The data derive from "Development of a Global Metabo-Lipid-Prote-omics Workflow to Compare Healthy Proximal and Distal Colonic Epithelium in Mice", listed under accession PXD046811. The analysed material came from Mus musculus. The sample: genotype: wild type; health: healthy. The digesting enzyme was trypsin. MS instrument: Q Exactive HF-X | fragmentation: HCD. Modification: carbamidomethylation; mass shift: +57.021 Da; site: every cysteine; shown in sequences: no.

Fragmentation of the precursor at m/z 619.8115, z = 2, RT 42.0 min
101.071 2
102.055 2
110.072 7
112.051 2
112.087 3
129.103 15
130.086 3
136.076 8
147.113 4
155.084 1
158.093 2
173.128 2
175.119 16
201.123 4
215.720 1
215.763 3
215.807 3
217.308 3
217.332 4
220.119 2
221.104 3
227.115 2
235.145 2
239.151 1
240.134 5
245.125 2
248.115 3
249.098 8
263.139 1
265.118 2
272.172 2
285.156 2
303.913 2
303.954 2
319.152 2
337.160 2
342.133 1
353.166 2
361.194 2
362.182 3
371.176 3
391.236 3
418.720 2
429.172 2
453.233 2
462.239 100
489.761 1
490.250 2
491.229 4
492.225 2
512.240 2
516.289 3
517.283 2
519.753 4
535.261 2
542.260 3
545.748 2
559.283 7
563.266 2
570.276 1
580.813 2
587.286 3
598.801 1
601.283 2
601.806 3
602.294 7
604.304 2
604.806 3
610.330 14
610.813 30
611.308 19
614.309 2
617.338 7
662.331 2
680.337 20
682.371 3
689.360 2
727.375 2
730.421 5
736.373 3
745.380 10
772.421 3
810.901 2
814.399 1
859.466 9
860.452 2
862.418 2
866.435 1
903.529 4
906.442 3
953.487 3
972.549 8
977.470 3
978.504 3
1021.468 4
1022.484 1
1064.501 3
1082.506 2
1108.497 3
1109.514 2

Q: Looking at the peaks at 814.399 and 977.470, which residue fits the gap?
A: The residue mass of tyrosine (Y) is 163.063, which matches the gap of 163.071.

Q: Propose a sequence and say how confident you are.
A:
  LSDSRPASYSR [99%]

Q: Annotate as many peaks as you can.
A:
immonium R-17	112.087
immonium Y	136.076
y1-17	158.093
a2	173.128
y1	175.119
b2	201.123
y2-17	245.125
y7^2	418.720
y8-18^2	453.233
y8^2	462.239
y4	512.240
y9^2	519.753
b5-17	542.260
b5	559.283
y10^2	563.266
prec-18^2	610.813
y6-18	662.331
y6	680.337
b7	727.375
b8	814.399
y8-17	906.442
b9	977.470
y9-17	1021.468
b10	1064.501
y10-17	1108.497

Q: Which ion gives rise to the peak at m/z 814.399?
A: Peak at m/z 814.399, assigned b8: the first 8 residues (LSDSRPAS), charge 1+.

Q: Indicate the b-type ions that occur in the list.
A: b2, b5, b7, b8, b9 and b10.

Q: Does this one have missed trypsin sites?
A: No missed sites.